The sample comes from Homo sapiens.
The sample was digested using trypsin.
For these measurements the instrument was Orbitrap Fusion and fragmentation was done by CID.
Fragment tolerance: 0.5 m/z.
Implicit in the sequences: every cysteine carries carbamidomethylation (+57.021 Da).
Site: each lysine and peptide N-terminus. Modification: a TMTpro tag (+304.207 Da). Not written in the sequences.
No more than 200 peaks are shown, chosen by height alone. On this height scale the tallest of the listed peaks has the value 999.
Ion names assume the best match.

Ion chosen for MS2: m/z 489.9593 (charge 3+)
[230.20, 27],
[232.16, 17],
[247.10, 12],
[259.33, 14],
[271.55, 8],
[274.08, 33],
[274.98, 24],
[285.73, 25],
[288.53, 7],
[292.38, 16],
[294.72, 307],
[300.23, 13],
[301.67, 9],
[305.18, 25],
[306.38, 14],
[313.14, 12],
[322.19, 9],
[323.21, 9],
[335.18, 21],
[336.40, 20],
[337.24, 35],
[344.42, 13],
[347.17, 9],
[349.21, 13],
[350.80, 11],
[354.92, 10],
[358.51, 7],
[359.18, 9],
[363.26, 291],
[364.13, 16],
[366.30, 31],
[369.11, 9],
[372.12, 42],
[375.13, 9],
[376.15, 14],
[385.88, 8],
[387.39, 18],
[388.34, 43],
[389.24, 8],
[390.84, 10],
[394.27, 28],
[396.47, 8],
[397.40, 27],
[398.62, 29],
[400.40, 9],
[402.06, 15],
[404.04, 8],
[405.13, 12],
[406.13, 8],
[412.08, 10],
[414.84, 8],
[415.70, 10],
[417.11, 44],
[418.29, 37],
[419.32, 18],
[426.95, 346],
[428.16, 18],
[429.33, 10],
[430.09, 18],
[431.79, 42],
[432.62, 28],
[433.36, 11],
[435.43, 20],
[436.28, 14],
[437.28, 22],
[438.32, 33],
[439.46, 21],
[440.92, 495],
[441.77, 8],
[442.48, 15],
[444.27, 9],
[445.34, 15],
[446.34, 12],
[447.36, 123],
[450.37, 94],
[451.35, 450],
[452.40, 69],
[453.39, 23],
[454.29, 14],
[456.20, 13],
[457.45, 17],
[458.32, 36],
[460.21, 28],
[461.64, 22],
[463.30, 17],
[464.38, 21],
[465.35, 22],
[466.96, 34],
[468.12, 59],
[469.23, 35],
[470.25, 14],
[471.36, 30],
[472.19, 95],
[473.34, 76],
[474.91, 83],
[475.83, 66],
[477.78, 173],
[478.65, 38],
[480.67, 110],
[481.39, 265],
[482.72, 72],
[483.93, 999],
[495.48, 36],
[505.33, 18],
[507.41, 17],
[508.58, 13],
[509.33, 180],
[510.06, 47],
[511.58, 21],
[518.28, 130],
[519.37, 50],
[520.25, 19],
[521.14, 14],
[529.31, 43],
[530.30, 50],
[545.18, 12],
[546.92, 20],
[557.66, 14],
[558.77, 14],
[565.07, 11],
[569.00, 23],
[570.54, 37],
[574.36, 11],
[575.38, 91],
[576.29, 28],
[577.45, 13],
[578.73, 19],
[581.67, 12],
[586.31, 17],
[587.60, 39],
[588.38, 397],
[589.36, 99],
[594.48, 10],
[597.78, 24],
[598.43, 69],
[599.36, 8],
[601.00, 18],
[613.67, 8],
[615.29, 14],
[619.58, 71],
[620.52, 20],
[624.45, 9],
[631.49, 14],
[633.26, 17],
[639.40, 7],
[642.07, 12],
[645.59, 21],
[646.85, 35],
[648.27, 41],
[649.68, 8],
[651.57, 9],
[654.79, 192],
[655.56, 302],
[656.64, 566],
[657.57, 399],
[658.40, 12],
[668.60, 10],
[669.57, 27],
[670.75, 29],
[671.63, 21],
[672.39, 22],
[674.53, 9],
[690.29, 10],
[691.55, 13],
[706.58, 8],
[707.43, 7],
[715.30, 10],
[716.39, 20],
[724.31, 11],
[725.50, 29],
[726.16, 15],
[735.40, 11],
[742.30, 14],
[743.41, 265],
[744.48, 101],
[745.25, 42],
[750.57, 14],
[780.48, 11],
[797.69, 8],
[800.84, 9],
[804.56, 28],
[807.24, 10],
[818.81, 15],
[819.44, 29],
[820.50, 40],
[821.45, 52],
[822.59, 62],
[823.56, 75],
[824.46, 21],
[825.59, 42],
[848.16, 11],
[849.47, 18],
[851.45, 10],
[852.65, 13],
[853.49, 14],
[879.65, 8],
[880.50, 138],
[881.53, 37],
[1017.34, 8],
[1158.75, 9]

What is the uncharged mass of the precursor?
Applying (m/z − 1.00728) × 3 yields 1466.856 Da.

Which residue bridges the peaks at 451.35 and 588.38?
The peaks are 137.03 apart, matching histidine (H) with residue mass 137.06.

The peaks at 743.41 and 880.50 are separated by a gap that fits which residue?
gap=137.09; residue=histidine (H); residue mass=137.06

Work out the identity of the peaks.
451.35 -> y1 +K; 588.38 -> y2 +H; 294.72 -> y2^2; 518.28 -> b3 +AAA; 575.38 -> b4 +G; 672.39 -> b5 +P; 743.41 -> b6 +A; 880.50 -> b7 +H; 440.92 -> b7^2; 509.33 -> b8^2 +H; 363.26 -> y3^2 or b6-18^2; 447.36 -> b2 or y5^2; 483.93 -> parent-18^3; 452.40 -> y1 M+1; 519.37 -> b3 M+1; 576.29 -> b4 M+1; 589.36 -> y2 M+1; 744.48 -> b6 M+1; 881.53 -> b7 M+1

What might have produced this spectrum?
* AAAGPAHHK (near certain)

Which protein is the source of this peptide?
Pleckstrin homology domain-containing family G member 3 (PLEKHG3, A1L390), residues 82 to 90.

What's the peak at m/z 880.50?
Ion: b7. m/z: 880.50. Corresponds to the first 7 residues (AAAGPAH), charge 1+.

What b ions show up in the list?
b3, b4, b5, b6, b7 and b8.

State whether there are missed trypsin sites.
The peptide contains none.